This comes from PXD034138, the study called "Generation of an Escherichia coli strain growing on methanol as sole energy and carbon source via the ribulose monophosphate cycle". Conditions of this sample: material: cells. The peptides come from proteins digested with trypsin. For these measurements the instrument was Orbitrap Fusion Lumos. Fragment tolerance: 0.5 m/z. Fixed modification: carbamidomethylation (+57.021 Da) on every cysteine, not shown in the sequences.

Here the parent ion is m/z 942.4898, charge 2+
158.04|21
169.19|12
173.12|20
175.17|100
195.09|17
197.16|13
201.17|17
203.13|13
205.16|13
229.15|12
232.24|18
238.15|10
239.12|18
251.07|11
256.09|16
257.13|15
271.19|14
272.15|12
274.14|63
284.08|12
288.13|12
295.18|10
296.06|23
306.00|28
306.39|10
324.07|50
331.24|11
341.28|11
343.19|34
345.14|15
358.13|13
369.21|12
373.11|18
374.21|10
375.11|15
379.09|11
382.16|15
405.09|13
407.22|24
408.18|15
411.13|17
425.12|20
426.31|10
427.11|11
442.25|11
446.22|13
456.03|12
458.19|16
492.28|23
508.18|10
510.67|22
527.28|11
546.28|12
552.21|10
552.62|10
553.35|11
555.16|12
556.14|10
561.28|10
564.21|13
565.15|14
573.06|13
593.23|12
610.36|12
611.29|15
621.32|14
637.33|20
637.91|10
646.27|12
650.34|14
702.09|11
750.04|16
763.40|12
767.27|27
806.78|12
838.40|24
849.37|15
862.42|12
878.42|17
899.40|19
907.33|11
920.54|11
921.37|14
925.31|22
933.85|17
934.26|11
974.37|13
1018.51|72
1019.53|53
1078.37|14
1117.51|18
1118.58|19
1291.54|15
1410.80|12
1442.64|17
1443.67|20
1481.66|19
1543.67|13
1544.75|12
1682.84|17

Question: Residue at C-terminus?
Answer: Arginine, written R.

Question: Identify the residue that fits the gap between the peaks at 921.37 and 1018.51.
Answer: Delta = 97.14; match: proline (P) (residue mass 97.05).

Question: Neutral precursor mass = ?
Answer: By the relation M = (m/z − 1.00728) × 2, M is 1882.965 Da.

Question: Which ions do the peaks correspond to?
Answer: y1 +R 175.17 | y2 +V 274.14 | y3 +T 375.11 | y4 +A 446.22 | y6 +GF 650.34 | y7 +I 763.40 | y9 +GT 921.37 | y10 +P 1018.51 | y11 +V 1117.51 | y13++ +ER 702.09 | b3 +EGH 324.07 | b4 +T 425.12 | b6 +GE 611.29 | b7 +R 767.27 | b13 1291.54 | y1-NH3 158.04 | y2-H2O 256.09 | y3-NH3 358.13 | b3-H2O 306.00 | b4-H2O 407.22 | b8-NH3 849.37 | a3 296.06 | a8 838.40 | b6-H2O or y5 593.23 | y10 isotope 1019.53

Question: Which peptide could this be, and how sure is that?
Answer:
#1 EGHTGERVPGTIGFATVR: 99%